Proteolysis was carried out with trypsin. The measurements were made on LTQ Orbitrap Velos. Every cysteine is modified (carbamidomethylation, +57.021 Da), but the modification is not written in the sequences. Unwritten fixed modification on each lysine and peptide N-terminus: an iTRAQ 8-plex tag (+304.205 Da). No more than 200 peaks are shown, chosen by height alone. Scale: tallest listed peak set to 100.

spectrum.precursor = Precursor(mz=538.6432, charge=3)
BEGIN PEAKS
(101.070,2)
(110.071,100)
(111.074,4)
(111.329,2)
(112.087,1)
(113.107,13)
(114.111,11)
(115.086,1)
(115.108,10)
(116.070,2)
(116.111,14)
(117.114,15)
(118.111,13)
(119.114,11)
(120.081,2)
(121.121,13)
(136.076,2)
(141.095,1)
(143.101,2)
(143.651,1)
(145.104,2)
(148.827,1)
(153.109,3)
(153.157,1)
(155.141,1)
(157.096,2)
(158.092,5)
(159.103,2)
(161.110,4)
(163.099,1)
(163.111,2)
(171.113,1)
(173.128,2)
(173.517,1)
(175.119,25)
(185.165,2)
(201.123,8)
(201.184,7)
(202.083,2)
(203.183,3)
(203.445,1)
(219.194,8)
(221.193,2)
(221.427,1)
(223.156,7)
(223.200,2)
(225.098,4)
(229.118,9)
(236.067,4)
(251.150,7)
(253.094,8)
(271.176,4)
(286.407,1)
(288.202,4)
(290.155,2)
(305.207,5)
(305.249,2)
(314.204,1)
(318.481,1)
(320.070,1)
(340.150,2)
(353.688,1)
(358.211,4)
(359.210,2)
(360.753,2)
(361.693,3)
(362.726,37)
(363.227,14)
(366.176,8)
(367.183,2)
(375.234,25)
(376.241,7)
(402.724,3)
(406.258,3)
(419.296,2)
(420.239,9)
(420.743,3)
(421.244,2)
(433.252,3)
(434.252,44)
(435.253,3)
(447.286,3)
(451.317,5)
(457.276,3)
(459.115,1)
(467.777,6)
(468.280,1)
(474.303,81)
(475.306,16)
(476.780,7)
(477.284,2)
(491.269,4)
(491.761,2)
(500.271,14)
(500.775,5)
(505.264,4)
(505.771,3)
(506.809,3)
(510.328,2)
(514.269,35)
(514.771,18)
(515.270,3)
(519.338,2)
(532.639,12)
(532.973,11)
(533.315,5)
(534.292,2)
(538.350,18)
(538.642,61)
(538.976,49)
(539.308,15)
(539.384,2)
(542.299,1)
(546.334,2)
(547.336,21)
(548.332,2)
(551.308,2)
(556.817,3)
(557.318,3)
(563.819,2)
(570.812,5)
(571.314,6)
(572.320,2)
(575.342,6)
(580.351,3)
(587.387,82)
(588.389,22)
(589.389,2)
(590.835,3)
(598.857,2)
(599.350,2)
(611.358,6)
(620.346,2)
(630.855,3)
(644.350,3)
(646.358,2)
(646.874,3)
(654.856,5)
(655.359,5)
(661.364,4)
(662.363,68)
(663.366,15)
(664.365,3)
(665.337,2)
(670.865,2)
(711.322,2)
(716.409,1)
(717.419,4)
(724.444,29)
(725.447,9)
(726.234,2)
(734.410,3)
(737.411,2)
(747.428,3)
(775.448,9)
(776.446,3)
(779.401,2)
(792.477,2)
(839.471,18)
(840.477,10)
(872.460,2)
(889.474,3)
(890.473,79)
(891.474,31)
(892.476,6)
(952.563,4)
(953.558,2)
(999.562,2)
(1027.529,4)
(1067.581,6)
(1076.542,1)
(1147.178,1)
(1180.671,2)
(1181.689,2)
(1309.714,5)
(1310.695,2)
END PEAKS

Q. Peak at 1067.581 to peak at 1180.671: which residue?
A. A gap of 113.090 fits leucine or isoleucine (L/I), residue mass 113.084.

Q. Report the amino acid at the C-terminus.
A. That is arginine (R).

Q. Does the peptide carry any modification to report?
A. No modification to report.

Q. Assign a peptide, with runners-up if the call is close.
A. ELDLDHLVSLR - 99%

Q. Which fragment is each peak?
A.
110.071	imm H
587.387	y5
474.303	y4
890.473	b5
662.363	b3
538.642	parent+++
538.976	parent+++ 13C
434.252	b1
362.726	y6++
514.269	b6++
891.474	b5 13C
724.444	y6
375.234	y3
175.119	y1
588.389	y5 13C
547.336	b2
839.471	y7
514.771	b6++ 13C
475.306	y4 13C
663.366	b3 13C
539.308	parent+++ 13C2
117.114	reporter ion
116.111	reporter ion
363.227	y6++ 13C
121.121	reporter ion
113.107	reporter ion
118.111	reporter ion
532.639	parent-H2O+++
114.111	reporter ion
119.114	reporter ion
532.973	parent-H2O+++ 13C
115.108	reporter ion
840.477	y7 13C
420.239	y7++
725.447	y6 13C
775.448	b4
229.118	internal-LD
201.123	internal-SL
366.176	internal-LDH
253.094	internal-DH
376.241	y3 13C
476.780	y8++
251.150	internal-HL
223.156	internal-HL-CO
1067.581	y9
571.314	b7++ 13C
467.777	y8-H2O++
892.476	b5 13C2
654.856	b9-H2O++
158.092	y1-NH3
570.812	b7++
655.359	b9-H2O++ 13C
271.176	y2-NH3
952.563	y8
225.098	internal-DH-CO
288.202	y2
111.074	imm H 13C
505.264	b6-H2O++
358.211	y3-NH3
1027.529	b6
435.253	b1 13C
776.446	b4 13C
515.270	b6++ 13C2
664.365	b3 13C2
420.743	y7++ 13C
457.276	y4-NH3
590.835	y10++
406.258	a1
644.350	b3-H2O
173.128	internal-SL-CO
534.292	y9++
953.558	y8 13C
872.460	b5-H2O
519.338	a2
367.183	internal-LDH 13C
620.346	b8++
421.244	y7++ 13C2
477.284	y8++ 13C
589.389	y5 13C2
1180.671	y10
468.280	y8-H2O++ 13C
112.087	imm R-NH3